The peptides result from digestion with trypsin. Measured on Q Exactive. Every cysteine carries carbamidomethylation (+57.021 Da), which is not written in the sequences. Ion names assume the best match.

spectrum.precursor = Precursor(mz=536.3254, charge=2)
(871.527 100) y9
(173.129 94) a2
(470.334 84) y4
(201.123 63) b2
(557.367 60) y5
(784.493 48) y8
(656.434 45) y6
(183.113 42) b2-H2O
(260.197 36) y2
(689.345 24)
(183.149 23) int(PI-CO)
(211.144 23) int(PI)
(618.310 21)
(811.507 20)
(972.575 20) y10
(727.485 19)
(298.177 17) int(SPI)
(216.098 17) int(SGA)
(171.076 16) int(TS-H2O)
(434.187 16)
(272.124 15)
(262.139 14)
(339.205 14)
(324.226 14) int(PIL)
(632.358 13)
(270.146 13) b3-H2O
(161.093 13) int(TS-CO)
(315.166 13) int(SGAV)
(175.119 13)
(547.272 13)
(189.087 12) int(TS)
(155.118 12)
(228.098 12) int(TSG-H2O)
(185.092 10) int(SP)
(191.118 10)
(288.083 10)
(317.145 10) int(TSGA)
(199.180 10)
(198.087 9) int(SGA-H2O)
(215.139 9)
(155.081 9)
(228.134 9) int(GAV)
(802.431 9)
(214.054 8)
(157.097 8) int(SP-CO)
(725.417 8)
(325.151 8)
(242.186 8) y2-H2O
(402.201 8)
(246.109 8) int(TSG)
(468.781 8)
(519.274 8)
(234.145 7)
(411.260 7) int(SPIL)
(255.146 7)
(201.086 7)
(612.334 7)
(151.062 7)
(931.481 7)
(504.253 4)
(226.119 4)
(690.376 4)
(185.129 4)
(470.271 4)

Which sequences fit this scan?
  VTSGAVSPILK, probability 99%

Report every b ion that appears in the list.
b2.